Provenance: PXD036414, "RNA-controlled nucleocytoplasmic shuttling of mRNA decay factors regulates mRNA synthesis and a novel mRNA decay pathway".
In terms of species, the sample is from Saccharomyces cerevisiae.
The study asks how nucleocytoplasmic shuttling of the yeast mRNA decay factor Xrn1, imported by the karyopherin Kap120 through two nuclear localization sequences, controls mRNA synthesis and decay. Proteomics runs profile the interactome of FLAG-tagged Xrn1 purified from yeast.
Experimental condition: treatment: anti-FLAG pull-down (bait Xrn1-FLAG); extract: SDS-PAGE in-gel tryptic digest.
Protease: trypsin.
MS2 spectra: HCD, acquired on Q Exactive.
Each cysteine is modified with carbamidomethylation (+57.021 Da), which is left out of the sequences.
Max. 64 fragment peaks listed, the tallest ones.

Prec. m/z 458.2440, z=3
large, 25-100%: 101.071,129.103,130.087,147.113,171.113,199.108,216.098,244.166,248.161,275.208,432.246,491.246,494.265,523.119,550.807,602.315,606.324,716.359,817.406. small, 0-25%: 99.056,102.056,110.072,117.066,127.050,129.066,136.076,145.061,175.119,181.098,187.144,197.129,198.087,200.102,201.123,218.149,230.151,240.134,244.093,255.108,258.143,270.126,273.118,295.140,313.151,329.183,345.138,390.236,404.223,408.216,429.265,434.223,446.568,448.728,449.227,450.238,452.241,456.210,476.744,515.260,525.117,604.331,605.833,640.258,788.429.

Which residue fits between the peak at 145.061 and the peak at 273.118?
The observed gap, 128.057, agrees with the residue mass of glutamine (Q), 128.059.

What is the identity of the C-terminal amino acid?
Lysine, K.

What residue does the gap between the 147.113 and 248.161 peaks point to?
The gap comes to 101.048. The residue that fits is threonine (T), residue mass 101.048.

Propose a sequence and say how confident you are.
GSQIAQNNKPSTK
Estimated probability: 99%

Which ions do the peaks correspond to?
* 101.071 = immonium Q
* 117.066 = a2
* 127.050 = b2-H2O
* 129.103 = y1-H2O
* 130.087 = y1-NH3
* 145.061 = b2
* 147.113 = y1
* 230.151 = y2-H2O
* 248.161 = y2
* 255.108 = b3-H2O
* 273.118 = b3
* 329.183 = y6-NH3++
* 432.246 = y4
* 450.238 = y8-NH3++
* 452.241 = p-H2O+++
* 494.265 = y9++
* 550.807 = y10++
* 605.833 = y11-H2O++
* 606.324 = y11-NH3++
* 788.429 = y7

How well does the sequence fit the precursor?
The theoretical value, m/z 458.2442, yields a relative error of -0.3 ppm.

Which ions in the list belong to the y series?
y1, y2, y4, y7, y9 and y10.

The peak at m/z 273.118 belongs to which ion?
The peak at m/z 273.118 belongs to b3, i.e. the first 3 residues (GSQ), charge 1+.

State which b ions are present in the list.
b2 and b3.